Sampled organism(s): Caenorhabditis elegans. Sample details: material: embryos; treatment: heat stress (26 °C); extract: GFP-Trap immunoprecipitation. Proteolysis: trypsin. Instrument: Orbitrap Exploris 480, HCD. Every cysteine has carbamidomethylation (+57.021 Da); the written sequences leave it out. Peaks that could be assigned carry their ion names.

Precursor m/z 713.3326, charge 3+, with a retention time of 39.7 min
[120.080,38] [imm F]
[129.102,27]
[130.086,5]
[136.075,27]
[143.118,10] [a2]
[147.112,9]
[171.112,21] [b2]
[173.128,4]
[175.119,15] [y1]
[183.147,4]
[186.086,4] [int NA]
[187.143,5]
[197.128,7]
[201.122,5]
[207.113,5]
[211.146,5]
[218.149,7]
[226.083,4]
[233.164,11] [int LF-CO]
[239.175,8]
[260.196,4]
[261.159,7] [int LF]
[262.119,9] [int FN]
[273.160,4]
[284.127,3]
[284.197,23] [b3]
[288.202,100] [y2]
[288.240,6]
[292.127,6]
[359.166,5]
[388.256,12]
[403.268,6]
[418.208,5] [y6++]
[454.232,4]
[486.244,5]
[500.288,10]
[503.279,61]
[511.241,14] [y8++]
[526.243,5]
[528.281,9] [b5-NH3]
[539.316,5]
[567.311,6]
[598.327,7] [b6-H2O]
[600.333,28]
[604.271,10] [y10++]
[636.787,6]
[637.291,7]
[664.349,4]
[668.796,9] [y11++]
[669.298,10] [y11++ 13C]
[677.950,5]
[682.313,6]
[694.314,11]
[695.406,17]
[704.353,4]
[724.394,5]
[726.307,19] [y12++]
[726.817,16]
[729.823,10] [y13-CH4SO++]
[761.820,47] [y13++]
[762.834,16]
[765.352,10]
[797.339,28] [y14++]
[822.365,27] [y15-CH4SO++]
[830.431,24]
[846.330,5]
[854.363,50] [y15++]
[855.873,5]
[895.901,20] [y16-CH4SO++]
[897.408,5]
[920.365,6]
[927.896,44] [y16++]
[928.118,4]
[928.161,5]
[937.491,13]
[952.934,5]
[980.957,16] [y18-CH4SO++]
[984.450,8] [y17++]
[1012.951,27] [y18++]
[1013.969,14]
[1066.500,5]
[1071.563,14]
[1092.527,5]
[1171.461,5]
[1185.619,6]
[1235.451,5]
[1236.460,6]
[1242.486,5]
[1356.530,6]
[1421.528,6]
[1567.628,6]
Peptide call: IGLFNAADEADADREM(+15.99)DIR (99%)
PTMs: oxidation on M16
Elemental formula: C88H140N26O34S
Precursor mass error: +0.6 ppm
Intensity explained: 52%
Bond coverage: 13 of 18
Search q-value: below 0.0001
From protein: Serrate RNA effector molecule homolog (srrt-1, Q966L5)
Position in protein: 380-398
Species: Caenorhabditis elegans
Order not shown by the fragments: A10-D11, A12-D13, R14-D17